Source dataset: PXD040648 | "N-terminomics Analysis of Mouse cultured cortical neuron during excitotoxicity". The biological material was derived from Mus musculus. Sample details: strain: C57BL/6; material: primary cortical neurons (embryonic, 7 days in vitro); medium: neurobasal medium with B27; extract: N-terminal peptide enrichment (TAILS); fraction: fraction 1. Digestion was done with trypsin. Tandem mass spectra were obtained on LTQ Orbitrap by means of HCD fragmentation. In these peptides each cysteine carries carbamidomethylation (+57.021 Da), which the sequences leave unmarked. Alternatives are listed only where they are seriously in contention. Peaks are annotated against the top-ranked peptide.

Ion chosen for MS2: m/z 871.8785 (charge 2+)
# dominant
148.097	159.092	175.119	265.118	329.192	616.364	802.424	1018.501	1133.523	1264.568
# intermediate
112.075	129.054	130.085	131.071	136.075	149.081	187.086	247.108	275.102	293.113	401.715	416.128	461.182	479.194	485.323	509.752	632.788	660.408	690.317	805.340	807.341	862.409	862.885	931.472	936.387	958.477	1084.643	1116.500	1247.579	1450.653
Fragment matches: 175.119 y1, 329.192 y3, 485.323 y4, 616.364 y5, 802.424 y7, 401.715 y7^2, 931.472 y8, 1018.501 y9, 509.752 y9^2, 1133.523 y10, 1264.568 y11, 632.788 y11^2, 1450.653 y12, 293.113 b2, 479.194 b3, 1116.500 y10-NH3, 275.102 b2-H2O, 461.182 b3-H2O, 265.118 a2, 862.885 p-H2O^2, 136.075 imm(Y), 159.092 imm(W)
Rank 1: EYWMDSEGEMK[Dimethyl]PGR
ID confidence: good, 90%
Mods: dimethylation on K11 | Monoisotopic mass: 1741.7440 Da | Error: -0.9 ppm | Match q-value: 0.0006 | From protein: Activated RNA polymerase II transcriptional coactivator p15 (Sub1, P11031) | Location: 87-100 | Species: Mus musculus | Precursor neutral mass: 1741.742 Da | Order not shown by the fragments: E1-Y2, G8-E9, P12-G13